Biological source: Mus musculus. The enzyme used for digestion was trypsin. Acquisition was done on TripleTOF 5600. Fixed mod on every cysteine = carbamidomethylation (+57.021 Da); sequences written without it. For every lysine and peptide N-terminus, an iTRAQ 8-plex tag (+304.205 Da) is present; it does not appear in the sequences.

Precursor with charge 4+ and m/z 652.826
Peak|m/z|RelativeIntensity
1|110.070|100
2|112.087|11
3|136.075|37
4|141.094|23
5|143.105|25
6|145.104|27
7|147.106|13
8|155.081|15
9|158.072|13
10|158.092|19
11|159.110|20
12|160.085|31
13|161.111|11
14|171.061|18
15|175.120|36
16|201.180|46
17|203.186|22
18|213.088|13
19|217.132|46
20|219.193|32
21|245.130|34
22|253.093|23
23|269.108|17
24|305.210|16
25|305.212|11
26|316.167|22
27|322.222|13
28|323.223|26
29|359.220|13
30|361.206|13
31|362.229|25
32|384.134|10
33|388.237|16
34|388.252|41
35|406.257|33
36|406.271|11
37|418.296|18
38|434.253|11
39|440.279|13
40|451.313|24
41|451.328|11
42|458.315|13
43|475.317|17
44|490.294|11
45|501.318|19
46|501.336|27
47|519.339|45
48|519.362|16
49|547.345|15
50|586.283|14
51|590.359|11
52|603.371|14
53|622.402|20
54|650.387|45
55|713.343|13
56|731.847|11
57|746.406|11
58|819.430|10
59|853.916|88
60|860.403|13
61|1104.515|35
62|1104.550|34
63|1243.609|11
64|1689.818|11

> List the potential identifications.
TIMHDPFAMRPFFGYNFGR, probability 0.99

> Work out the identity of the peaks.
H immonium 110.070; y14++ 853.916; b2 519.339; b3 650.387; Y immonium 136.075; y1 175.120; y9 1104.515; b1 406.257; b2-H2O 501.336; PFA internal 316.167; a3 622.402; y1-NH3 158.092; y7 860.403; y6 713.343; R-NH3 immonium 112.087; whole tag 305.212; y12++ 731.847; y10-NH3 1243.609; y14-NH3 1689.818; MHD internal 384.134